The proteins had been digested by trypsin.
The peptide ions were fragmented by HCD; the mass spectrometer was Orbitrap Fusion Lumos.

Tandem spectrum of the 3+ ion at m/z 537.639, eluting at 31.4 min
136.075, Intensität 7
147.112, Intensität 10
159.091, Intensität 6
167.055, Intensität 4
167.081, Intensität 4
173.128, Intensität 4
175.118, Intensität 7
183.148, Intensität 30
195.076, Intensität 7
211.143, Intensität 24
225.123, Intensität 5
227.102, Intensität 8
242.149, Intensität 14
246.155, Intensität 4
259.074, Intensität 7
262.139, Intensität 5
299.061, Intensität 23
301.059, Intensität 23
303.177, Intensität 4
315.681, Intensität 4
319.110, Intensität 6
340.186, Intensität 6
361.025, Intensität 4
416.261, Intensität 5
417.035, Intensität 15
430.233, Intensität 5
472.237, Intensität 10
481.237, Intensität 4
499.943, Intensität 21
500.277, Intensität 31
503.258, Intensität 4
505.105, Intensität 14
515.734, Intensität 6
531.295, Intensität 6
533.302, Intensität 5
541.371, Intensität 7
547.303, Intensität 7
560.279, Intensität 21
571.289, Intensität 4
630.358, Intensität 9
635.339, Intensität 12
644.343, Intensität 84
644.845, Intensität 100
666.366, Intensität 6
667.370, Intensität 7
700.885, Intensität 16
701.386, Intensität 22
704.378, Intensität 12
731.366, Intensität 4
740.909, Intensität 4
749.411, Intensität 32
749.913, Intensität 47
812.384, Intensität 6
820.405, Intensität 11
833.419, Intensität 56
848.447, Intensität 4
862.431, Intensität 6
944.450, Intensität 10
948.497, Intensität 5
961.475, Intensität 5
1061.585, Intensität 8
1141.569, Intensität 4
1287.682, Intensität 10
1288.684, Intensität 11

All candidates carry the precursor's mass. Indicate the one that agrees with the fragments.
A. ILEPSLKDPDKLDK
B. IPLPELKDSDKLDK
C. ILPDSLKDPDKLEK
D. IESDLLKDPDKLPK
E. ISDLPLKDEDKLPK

Answer: B, IPLPELKDSDKLDK. Series b and y, matched ions: 3 for A, 11 for B, 4 for C, 2 for D and 2 for E.

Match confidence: almost certain
Fragment ions:
- 644.845: y11(2+) isotope
- 644.343: y11(2+)
- 749.913: y13(2+) isotope
- 749.411: y13(2+)
- 500.277: y13(3+) isotope
- 183.148: a2
- 211.143: b2
- 701.386: y12(2+) isotope
- 499.943: y13(3+)
- 700.885: y12(2+)
- 635.339: y11-H2O(2+)
- 820.405: y7
- 1288.684: y11 isotope
- 147.112: y1
- 472.237: internal DKLD
- 1287.682: y11
- 1061.585: y9
- 531.295: y9(2+)
- 340.186: internal LPE
- 262.139: y2
- 948.497: y8